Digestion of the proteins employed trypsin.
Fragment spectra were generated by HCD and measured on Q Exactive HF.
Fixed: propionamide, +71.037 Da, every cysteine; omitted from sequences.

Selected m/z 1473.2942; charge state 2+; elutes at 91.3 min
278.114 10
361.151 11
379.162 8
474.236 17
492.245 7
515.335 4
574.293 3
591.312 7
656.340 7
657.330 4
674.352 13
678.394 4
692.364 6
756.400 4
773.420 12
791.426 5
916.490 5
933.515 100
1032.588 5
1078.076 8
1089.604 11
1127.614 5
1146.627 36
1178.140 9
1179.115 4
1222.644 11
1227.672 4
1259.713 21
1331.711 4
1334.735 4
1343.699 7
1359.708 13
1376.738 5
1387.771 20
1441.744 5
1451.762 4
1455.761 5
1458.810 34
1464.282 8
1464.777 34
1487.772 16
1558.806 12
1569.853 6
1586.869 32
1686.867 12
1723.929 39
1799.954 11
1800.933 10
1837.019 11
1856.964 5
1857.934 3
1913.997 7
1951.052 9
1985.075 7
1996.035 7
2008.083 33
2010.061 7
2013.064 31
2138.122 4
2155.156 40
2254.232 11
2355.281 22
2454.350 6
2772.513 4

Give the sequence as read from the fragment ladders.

Precursor at m/z 1473.2942 and 2+, hence neutral mass 2944.574 Da.

Beginning at water plus a proton (19.018), read the y ions from the C-terminus:
y ion 515.335: +496.317 = a gap, not read here
y ion 678.394: +163.059 = Y
y ion 933.515: +255.121 = a gap, not read here
y ion 1032.588: +99.073 = V
y ion 1089.604: +57.016 = G
y ion 1146.627: +57.023 = G
y ion 1259.713: +113.086 = L/I
y ion 1387.771: +128.058 = Q
y ion 1458.810: +71.039 = A
y ion 1586.869: +128.059 = Q
y ion 1723.929: +137.060 = H
y ion 1837.019: +113.090 = L/I
y ion 1951.052: +114.033 = N
y ion 2008.083: +57.031 = G
y ion 2155.156: +147.073 = F
y ion 2254.232: +99.076 = V
y ion 2355.281: +101.049 = T
y ion 2454.350: +99.069 = V
Step from the final y ion to the whole peptide (MH+): 491.23 = a gap, not read here

b ladder (N-terminus first), start = proton (1.007):
b2 278.114: +277.107 = possibly N + Y
b3 379.162: +101.048 = T
b4 492.245: +113.083 = L/I
b5 591.312: +99.067 = V
b6 692.364: +101.052 = T
b7 791.426: +99.062 = V
b ion 1222.644: +431.218 = a gap, not read here
b ion 1359.708: +137.064 = H
b ion 1487.772: +128.064 = Q
b ion 1558.806: +71.034 = A
b ion 1686.867: +128.061 = Q
b ion 1799.954: +113.087 = L/I
b ion 1856.964: +57.010 = G
b ion 1913.997: +57.033 = G
b ion 2013.064: +99.067 = V

Putting the steps together: [277.107 Da]TLVTVFGNLHQAQLGGV[255.121 Da]Y[496.317 Da]. This is not a full sequence. Mass does not tell L from I, so L stands for either.

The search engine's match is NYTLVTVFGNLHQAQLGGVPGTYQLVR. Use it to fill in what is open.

277.107: NY, 277.106 by calculation
255.121: PGT, 255.122 by calculation
496.317: QLVR, 496.312 by calculation
Peptide mass: 2944.556 Da (calculated).

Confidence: 0.99
Interpreted peaks: b2 (278.114); b3-H2O (361.151); b3 (379.162); b4-H2O (474.236); b4 (492.245); y4 (515.335); b5-NH3 (574.293); b5 (591.312); b6-H2O (674.352); y5 (678.394); b6 (692.364); b7-H2O (773.420); b7 (791.426); y8-NH3 (916.490); y8 (933.515); y9 (1032.588); y20 2+ (1078.076); y10 (1089.604); y21 2+ (1127.614); y11 (1146.627); y22 2+ (1178.140); b11 (1222.644); y23 2+ (1227.672); y12 (1259.713); a12 (1331.711); y25 2+ (1334.735); b12 (1359.708); y13 (1387.771); y14 (1458.810); precursor-H2O 2+ (1464.282); precursor-NH3 2+ (1464.777); b13 (1487.772); b14 (1558.806); y15-NH3 (1569.853); y15 (1586.869); b15 (1686.867); y16 (1723.929); b16 (1799.954); y17 (1837.019); b17 (1856.964); b18 (1913.997); y18 (1951.052); a19 (1985.075); b19-NH3 (1996.035); y19 (2008.083); b19 (2013.064); y20-NH3 (2138.122); y20 (2155.156); y21 (2254.232); y22 (2355.281); y23 (2454.350)